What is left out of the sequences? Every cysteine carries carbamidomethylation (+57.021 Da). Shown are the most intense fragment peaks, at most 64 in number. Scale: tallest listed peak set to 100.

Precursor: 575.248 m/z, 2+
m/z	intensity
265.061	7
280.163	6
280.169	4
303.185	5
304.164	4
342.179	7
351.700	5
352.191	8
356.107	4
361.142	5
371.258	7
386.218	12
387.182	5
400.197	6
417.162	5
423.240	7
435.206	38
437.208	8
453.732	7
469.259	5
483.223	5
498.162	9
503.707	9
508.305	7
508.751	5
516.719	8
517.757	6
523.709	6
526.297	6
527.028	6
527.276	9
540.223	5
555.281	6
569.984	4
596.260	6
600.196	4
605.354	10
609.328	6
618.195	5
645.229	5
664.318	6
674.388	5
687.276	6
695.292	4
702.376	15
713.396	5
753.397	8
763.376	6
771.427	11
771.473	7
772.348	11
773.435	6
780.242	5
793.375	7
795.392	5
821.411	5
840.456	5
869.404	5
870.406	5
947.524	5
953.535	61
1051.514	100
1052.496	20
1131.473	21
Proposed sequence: S(+79.97)LPS(+79.97)PHPVR 0.99
PTMs: phosphorylation on S1 and phosphorylation on S4
Molecular formula: C44H74N14O18P2
Theoretical neutral mass: 1148.4781 Da
Matched intensity: 18%
Source protein: Centromere-associated protein E (CENPE, Q02224)
Protein's organism: Homo sapiens
Stretches of unproven order: S1-L2, H6-R9
Peak assignments: y4 (508.305); y5 (605.354); y5²⁺ (303.185); y6 (772.348); y7 (869.404); y7²⁺ (435.206); y7-H3PO4 (771.427); y7-H3PO4²⁺ (386.218); b3-H3PO4 (280.163); y7 M+1 (870.406)

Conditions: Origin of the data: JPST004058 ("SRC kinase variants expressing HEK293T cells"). Biological source: Homo sapiens. Recorded for this sample: strain: HEK293T; material: cell lysate; extract: TiO2 phosphopeptide enrichment. Digestion protease: trypsin.